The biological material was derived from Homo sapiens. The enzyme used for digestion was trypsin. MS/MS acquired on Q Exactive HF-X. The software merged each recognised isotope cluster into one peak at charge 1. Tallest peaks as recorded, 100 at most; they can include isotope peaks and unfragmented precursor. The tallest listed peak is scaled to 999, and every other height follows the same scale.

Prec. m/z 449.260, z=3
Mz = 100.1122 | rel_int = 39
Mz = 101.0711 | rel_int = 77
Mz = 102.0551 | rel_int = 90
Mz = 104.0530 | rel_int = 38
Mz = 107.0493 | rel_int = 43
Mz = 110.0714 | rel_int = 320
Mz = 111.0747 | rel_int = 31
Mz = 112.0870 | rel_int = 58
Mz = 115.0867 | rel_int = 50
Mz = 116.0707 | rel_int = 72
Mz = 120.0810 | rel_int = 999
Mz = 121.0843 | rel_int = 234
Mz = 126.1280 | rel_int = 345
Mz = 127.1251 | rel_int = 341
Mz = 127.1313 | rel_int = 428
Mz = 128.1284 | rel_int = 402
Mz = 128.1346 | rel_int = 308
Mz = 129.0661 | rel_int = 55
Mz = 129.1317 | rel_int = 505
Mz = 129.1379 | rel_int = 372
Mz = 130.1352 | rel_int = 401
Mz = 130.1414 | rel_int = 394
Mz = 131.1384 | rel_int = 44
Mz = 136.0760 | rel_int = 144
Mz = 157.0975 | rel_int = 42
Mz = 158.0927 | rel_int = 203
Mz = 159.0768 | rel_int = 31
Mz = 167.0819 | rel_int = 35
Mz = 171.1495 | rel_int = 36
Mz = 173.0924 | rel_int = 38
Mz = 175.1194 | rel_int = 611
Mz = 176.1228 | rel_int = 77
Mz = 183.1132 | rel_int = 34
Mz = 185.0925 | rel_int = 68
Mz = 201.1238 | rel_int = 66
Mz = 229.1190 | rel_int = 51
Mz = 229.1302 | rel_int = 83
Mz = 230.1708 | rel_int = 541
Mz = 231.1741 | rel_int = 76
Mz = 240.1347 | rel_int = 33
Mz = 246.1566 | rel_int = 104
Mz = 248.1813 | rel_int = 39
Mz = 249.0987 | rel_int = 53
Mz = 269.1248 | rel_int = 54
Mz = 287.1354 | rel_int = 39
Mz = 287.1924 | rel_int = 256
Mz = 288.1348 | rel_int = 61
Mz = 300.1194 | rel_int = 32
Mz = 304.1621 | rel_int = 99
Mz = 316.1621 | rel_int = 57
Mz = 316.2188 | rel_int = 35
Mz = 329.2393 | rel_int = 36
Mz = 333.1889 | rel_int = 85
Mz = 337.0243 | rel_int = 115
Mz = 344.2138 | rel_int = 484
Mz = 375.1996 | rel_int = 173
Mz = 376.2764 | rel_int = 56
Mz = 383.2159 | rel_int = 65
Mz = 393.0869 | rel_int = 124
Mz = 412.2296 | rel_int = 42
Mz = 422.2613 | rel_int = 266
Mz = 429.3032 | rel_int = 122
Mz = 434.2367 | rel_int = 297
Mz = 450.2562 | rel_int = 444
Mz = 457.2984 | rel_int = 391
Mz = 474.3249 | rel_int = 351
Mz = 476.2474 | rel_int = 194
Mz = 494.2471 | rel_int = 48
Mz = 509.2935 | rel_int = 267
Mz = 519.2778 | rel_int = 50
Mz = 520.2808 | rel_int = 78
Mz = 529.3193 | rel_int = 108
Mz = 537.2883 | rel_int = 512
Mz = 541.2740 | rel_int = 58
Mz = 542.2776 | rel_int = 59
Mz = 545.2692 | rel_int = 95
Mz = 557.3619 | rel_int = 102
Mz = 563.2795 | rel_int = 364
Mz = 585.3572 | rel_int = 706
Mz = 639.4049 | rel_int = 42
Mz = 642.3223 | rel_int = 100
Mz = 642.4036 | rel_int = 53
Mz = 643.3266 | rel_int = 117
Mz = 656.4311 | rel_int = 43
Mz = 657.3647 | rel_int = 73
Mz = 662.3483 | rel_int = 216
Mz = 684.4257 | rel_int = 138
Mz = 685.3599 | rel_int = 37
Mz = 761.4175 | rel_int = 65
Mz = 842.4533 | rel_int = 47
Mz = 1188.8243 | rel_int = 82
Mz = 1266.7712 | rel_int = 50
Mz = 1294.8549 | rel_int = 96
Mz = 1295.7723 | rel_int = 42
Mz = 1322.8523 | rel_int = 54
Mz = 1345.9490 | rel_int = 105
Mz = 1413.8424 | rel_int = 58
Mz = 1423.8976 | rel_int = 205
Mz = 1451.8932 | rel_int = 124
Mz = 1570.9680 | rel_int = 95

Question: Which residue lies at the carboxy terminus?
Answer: Arginine, R.

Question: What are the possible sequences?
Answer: [TMT6plex]-NLQVVETSAR
Estimated probability: 99%

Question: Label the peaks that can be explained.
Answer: 101.0711 Q immonium; 102.0551 E immonium; 112.0870 R-NH3 immonium; 126.1280 reporter ion; 127.1251 reporter ion; 127.1313 reporter ion; 128.1284 reporter ion; 128.1346 reporter ion; 129.1317 reporter ion; 129.1379 reporter ion; 130.1352 reporter ion; 130.1414 reporter ion; 131.1384 reporter ion; 158.0927 y1-NH3; 175.1194 y1; 176.1228 y1 13C; 229.1302 y2-NH3; 230.1708 intact tag; 231.1741 intact tag 13C; 246.1566 y2; 316.1621 y3-NH3; 316.2188 a1; 333.1889 y3; 344.2138 b1; 429.3032 a2; 434.2367 y4; 457.2984 b2; 545.2692 y5-H2O; 557.3619 a3; 563.2795 y5; 585.3572 b3; 656.4311 a4; 662.3483 y6; 684.4257 b4; 761.4175 y7

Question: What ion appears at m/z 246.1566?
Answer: The annotation at m/z 246.1566 is y2, which stands for the last 2 residues (AR), charge 1+.

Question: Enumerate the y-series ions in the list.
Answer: y1, y2, y3, y4, y5, y6 and y7.

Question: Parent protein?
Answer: Rho GTPase-activating protein 35 (ARHGAP35, Q9NRY4), residues 222 to 231.